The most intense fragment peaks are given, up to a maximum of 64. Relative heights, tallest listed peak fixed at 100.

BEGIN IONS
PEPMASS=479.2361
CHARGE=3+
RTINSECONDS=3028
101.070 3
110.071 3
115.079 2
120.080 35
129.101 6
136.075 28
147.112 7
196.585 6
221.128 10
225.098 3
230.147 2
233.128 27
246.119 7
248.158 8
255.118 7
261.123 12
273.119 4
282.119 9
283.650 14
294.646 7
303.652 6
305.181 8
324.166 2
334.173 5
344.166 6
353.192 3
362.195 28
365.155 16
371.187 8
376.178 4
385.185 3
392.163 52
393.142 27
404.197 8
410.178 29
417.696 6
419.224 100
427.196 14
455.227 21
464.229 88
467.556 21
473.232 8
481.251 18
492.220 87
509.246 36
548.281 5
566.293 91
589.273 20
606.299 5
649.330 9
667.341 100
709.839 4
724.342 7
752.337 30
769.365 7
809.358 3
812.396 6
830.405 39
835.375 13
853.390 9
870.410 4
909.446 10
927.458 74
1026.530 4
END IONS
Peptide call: YNQLSYTTNGFK
Confidence: 85%
Other candidates: none found
Calculated mass: 1434.6779 Da; Explained intensity: 36%; Bond coverage: 5 of 11; Source protein: Uncharacterized protein (PSON_ATCC_30995.1.T0060299, A0A8S1K936); Order not fixed by the main ion series: Y1-S5, N9-F11
Interpreted peaks: [(101.070, "imm Q"), (120.080, "imm F"), (129.101, "y1-H2O"), (136.075, "imm Y"), (147.112, "y1"), (233.128, "y4++"), (273.119, "int TNG"), (283.650, "y5++"), (334.173, "y6++"), (473.232, "prec-H2O+++"), (548.281, "y5-H2O"), (566.293, "y5"), (589.273, "b5-NH3"), (606.299, "b5"), (649.330, "y6-H2O"), (667.341, "y6"), (752.337, "b6-NH3"), (769.365, "b6"), (812.396, "y7-H2O"), (830.405, "y7"), (870.410, "b7")]

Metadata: The proteins underwent trypsin digestion. Acquired on LTQ Orbitrap Elite.